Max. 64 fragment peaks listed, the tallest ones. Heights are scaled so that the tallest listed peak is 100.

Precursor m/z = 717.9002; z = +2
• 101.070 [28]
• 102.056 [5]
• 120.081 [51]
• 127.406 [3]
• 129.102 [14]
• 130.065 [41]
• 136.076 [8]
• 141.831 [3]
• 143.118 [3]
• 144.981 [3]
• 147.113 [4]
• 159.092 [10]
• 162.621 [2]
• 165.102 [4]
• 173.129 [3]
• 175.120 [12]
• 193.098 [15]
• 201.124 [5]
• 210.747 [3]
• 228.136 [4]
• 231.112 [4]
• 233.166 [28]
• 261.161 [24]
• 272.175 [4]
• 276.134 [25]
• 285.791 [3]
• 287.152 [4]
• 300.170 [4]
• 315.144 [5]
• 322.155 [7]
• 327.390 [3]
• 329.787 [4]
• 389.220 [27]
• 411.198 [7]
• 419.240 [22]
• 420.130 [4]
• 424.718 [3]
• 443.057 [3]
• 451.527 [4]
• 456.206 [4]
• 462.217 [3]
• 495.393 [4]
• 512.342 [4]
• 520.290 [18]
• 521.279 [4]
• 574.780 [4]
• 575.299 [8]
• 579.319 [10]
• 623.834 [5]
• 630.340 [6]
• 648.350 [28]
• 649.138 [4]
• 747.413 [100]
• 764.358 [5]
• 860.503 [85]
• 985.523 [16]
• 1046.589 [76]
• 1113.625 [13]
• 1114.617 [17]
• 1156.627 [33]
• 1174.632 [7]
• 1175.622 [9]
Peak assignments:
175.120  y1
419.240  y3
520.290  y4
648.350  y5
747.413  y6
860.503  y7
1046.589  y8
1174.632  y9
261.161  b2
389.220  b3
575.299  b4
1113.625  b9
630.340  y5-18
1156.627  y9-18
579.319  y9-17^2+
233.166  a2
228.136  int. VQ
272.175  int. WI-28
276.134  int. FQ
287.152  int. QW-28
300.170  int. WI
315.144  int. QW
462.217  int. FQW
101.070  immonium Q
120.081  immonium F
159.092  immonium W
Potential peptides:
- IFQWIVQTPFR [near certain]
Calculated monoisotopic mass: 1433.7820 Da
Intensity explained: 73%
Cleavages seen: 9 of 10
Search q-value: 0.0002
Measured neutral mass: 1433.786 Da
Residues the ladder does not order: I1-F2

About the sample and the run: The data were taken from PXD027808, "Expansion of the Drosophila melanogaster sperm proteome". The sample was prepared from Drosophila melanogaster. Conditions of this sample: strain: w1118; material: sperm from seminal vesicles; time: 7 days old; medium: cornmeal medium. The sample was digested using trypsin. The instrument was Q Exactive.